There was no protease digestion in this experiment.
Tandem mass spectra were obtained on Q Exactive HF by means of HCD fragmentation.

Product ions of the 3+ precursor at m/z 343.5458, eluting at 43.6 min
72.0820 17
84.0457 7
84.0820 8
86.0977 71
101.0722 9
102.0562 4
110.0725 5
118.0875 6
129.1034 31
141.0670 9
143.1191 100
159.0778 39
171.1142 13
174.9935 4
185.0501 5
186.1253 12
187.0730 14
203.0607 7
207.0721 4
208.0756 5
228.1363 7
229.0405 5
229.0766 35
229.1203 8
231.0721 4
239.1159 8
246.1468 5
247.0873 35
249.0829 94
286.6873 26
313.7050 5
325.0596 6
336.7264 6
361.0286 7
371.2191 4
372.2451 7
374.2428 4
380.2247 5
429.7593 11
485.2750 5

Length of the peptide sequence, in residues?
Length: 10 residues.

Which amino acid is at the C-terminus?
V (valine).

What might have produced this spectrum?
  GLDAGKIKQV - high, 99%

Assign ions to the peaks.
imm(V) 72.0820; imm(Q-NH3) 84.0457; imm(K-NH3) 84.0820; imm(L/I) 86.0977; imm(Q) 101.0722; y(1) 118.0875; a(2) 143.1191; b(2) 171.1142; y(2)-H2O 228.1363; y(2)-NH3 229.1203; y(2) 246.1468; y(6)++ 336.7264; y(7)++ 372.2451; y(3) 374.2428; y(8)++ 429.7593

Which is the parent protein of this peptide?
TGF-beta-activated kinase 1 and MAP3K7-binding protein 1 (TAB1, Q15750), residues 222 to 231.